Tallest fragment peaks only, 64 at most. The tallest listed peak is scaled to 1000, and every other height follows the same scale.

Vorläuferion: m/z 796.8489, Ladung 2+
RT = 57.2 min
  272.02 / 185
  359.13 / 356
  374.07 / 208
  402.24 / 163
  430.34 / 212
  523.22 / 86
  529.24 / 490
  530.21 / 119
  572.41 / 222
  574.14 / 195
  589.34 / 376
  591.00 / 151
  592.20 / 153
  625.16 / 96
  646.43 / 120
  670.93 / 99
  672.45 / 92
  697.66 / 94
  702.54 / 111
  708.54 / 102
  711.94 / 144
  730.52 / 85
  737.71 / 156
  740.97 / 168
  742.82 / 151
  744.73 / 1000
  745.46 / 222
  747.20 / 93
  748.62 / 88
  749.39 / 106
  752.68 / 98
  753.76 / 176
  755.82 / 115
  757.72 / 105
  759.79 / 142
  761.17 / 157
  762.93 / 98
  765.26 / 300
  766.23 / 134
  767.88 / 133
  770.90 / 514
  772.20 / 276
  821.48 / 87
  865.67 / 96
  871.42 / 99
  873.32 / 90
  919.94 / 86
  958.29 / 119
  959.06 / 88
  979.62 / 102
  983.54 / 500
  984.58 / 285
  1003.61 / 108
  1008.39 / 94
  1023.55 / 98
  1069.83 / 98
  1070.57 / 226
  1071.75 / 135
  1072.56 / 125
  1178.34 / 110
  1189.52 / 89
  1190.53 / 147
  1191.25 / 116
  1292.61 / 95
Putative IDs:
1) EM(+15.99)DMSPEEVVASPR | fair
2) EMDM(+15.99)SPEEVVASPR | speculative
The peaks do not settle the modification site.
From protein: E3 ubiquitin-protein ligase TRIM32 (TRIM32, Q13049) | Precursor neutral mass: 1591.683 Da
Matched peaks, taking the likeliest candidate:
  983.54 y9
  529.24 y5
  359.13 y3
  984.58 y9 13C
  1070.57 y10
  430.34 y4
  374.07 b3-H2O
  272.02 y2
  592.20 b5-H2O
  1071.75 y10 13C
  530.21 y5 13C
  523.22 b4

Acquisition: The sample analysed here came from Homo sapiens. Sample details: strain: 38HK (HPV38 E6/E7-transformed keratinocytes); material: nuclear protein extract; extract: tandem affinity purification (IgG then calmodulin). Digested with trypsin. MS2 spectra: CID, acquired on LTQ Orbitrap Elite. Fragment m/z values are accurate only to about 0.5.